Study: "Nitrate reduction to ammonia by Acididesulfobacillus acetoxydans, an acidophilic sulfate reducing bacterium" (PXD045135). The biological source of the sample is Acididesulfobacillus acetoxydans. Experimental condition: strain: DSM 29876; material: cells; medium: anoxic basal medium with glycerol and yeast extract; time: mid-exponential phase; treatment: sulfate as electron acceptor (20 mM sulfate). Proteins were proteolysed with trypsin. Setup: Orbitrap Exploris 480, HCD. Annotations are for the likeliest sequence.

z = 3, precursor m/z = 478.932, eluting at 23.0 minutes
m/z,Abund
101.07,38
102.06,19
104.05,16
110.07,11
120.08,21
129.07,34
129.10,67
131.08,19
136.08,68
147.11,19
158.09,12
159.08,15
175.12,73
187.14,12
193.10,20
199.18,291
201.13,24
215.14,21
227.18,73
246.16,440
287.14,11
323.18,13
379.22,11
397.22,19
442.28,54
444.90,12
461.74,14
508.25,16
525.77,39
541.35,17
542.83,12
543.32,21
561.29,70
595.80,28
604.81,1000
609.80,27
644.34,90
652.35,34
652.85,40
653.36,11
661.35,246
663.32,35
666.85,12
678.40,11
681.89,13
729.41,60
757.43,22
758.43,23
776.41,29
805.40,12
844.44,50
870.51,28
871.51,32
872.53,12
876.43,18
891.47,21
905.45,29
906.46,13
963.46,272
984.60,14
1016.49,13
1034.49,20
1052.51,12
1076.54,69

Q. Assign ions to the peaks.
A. 604.81 [y10++] | 246.16 [y2] | 199.18 [a2] | 661.35 [y11++] | 175.12 [y1] | 227.18 [b2] | 561.29 [y9++] | 136.08 [immonium Y] | 652.85 [y11-H2O++ isotope] | 525.77 [y8++] | 101.07 [immonium Q] | 663.32 [y5-NH3] | 652.35 [y11-H2O++] | 905.45 [y7-NH3] | 776.41 [y6-NH3] | 595.80 [y10-H2O++] | 201.13 [int(LS)] | 102.06 [immonium E] | 131.08 [int(SA-CO)] | 397.22 [y6++] | 159.08 [int(SA)] | 461.74 [y7++] | 158.09 [y1-NH3]

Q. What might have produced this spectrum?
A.
- LLSAQELYRDAR, probability 99%

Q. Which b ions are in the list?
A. b2.

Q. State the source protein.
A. Ferric uptake regulator family (DEACI_0286, A0A8S0X303), residues 46 to 57.

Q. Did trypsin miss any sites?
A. 1 in total, after R9.

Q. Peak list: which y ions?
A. y1, y2, y6, y7, y8, y9, y10 and y11.